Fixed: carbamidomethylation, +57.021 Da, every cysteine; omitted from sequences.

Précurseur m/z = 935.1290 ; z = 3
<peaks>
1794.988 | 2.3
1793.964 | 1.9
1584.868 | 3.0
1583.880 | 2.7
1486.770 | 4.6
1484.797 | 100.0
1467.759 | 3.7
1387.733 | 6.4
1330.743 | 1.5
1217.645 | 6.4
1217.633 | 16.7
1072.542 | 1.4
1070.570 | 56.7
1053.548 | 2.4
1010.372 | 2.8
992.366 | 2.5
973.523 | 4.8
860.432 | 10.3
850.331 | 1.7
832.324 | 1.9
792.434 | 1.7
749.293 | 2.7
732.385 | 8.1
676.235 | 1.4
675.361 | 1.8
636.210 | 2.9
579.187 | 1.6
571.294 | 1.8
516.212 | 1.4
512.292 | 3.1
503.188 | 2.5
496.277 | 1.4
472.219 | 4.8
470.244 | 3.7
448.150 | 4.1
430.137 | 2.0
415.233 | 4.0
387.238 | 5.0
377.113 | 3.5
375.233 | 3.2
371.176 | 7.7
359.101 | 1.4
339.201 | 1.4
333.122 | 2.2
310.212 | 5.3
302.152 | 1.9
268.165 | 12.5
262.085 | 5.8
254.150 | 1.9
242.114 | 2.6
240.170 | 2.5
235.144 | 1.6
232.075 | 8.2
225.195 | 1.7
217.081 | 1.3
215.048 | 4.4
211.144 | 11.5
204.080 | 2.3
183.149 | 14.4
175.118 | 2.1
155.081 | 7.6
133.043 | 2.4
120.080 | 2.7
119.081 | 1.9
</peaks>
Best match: ACTDMGITCPIVPGIFPIQGYHSLR
Est. probability: 0.99
Formula: C124H195N33O35S3
Theoretical neutral mass: 2802.3655 Da
Share of listed intensity explained: 86%
Precursor neutral mass: 2802.365 Da
Peak identities:
120.08 → immonium F
133.04 → immonium C(cam)
155.08 → internal PG
175.12 → y(1)
183.15 → internal PI-CO
204.08 → a(2)
211.14 → internal PI
217.08 → internal TD
232.08 → b(2)
254.15 → internal VPG
262.09 → internal CT
268.17 → internal PGI
302.15 → internal MGI
310.21 → internal PIV
333.12 → b(3)
339.20 → internal PIQ
359.10 → internal CTD-H2O
371.18 → internal CPI
375.23 → y(3)
377.11 → internal CTD
415.23 → internal PGIF
430.14 → b(4)-H2O
448.15 → b(4)
470.24 → internal CPIV
472.22 → internal ITCP
512.29 → y(4)
579.19 → b(5)
636.21 → b(6)
675.36 → y(5)
732.39 → y(6)
749.29 → b(7)
792.43 → y(14)(2+)
832.32 → b(8)-H2O
850.33 → b(8)
860.43 → y(7)
973.52 → y(8)
992.37 → b(9)-H2O
1010.37 → b(9)
1053.55 → y(9)-NH3
1070.57 → y(9)
1217.65 → y(10)
1330.74 → y(11)
1387.73 → y(12)
1467.76 → y(13)-NH3
1484.80 → y(13)
1583.88 → y(14)

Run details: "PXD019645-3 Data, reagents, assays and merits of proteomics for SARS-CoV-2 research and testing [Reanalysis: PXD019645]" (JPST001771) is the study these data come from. Sample conditions: material: cells. The proteins had been digested by trypsin. MS instrument: Orbitrap Fusion Lumos.